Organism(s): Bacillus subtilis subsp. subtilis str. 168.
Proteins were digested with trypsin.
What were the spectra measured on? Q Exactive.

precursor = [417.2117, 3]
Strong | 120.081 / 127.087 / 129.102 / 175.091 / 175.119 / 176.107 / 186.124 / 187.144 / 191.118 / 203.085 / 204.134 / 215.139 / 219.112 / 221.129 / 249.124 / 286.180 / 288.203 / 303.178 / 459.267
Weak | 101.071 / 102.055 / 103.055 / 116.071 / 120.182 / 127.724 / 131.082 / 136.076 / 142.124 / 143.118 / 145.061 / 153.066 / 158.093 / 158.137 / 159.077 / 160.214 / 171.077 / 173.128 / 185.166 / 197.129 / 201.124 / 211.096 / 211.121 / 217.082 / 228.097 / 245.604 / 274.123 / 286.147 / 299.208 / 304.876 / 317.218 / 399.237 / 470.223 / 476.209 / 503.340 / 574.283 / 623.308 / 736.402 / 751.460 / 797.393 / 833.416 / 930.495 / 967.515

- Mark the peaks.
  101.07 = immonium Q | 158.09 = y1-NH3+ | 175.12 = y1+ | 187.14 = a2+ | 197.13 = b2-H2O+ | 215.14 = b2+ | 274.12 = internal AMA | 286.18 = b3+ | 303.18 = y2+ | 459.27 = y4+ | 833.42 = y8+

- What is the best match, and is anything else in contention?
  1) TIAMASTDGVQR 99%

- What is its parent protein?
  ATP synthase subunit beta (atpD, P37809), residues 61 to 72.

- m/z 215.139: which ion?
  Ion: b2+. m/z: 215.139. Corresponds to the first 2 residues (TI), charge 1+.

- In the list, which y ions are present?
  y1, y2, y4 and y8.